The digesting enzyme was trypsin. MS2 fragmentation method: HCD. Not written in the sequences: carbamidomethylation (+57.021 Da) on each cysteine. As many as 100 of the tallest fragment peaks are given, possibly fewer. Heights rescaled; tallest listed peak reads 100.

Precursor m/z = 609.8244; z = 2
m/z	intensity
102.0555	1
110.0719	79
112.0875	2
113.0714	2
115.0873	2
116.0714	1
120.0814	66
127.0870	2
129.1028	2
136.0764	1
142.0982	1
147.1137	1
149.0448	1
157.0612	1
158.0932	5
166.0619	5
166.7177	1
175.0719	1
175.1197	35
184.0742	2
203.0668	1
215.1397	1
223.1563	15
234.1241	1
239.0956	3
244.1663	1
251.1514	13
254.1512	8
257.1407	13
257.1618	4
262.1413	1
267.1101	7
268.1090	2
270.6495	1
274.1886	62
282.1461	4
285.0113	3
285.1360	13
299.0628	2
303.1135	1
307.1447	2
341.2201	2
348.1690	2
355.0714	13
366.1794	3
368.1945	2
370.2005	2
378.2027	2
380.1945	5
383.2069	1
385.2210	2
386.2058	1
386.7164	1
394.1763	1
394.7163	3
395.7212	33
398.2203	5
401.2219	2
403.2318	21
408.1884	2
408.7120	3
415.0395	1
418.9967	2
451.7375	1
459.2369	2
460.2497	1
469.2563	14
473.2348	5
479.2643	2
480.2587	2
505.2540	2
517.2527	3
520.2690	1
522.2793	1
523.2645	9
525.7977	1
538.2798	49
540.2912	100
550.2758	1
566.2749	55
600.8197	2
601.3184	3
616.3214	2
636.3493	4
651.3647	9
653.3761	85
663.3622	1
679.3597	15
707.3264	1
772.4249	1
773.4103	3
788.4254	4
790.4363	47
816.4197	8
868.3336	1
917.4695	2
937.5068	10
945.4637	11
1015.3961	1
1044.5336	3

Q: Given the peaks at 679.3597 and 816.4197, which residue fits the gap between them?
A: Observed difference: 137.0600. Matching residue: histidine (H). Residue mass: 137.0589.

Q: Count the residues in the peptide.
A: Number of residues: 10.

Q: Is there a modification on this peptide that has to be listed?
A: Yes. To be listed: cyclisation to pyroglutamate on the N-terminus.

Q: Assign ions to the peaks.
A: 175.1197: y1; 274.1886: y2; 403.2318: y3; 540.2912: y4; 653.3761: y5; 790.4363: y6; 395.7212: y6 2+; 937.5068: y7; 469.2563: y7 2+; 525.7977: y8 2+; 282.1461: b3; 566.2749: b5; 679.3597: b6; 816.4197: b7; 408.7120: b7 2+; 945.4637: b8; 473.2348: b8 2+; 1044.5336: b9; 158.0932: y1-NH3; 257.1618: y2-NH3; 385.2210: y3-H2O; 386.2058: y3-NH3; 522.2793: y4-H2O; 523.2645: y4-NH3; 636.3493: y5-NH3; 772.4249: y6-H2O; 773.4103: y6-NH3; 386.7164: y6-H2O 2+; 460.2497: y7-H2O 2+; 254.1512: a3; 538.2798: a5; 651.3647: a6; 788.4254: a7; 917.4695: a8; 600.8197: parent-H2O 2+; 601.3184: parent-NH3 2+; 223.1563: internal-HI-CO; 251.1514: internal-HI; 257.1407: internal-FH-CO; 267.1101: internal-HE; 285.1360: internal-FH; 348.1690: internal-HEV-H2O; 366.1794: internal-HEV; 380.1945: internal-IHE; 398.2203: internal-IFH; 479.2643: internal-IHEV; 517.2527: internal-HIHE; 102.0555: Imm-E; 110.0719: Imm-H; 112.0875: Imm-R-NH3; 120.0814: Imm-F

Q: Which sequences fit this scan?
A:
1) (-17.03)-QGIFHIHEVR (almost certain, 99%)

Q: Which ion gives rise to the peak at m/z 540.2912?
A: The m/z 540.2912 peak is y4, meaning the last 4 residues (HEVR), charge 1+.

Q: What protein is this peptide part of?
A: Acyl-coenzyme A thioesterase 9, mitochondrial (ACOT9, Q9Y305), residues 32 to 41.

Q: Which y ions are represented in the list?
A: y1, y2, y3, y4, y5, y6, y7 and y8.

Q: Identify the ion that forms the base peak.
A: m/z 540.2912 is y4: the last 4 residues (HEVR), charge 1+.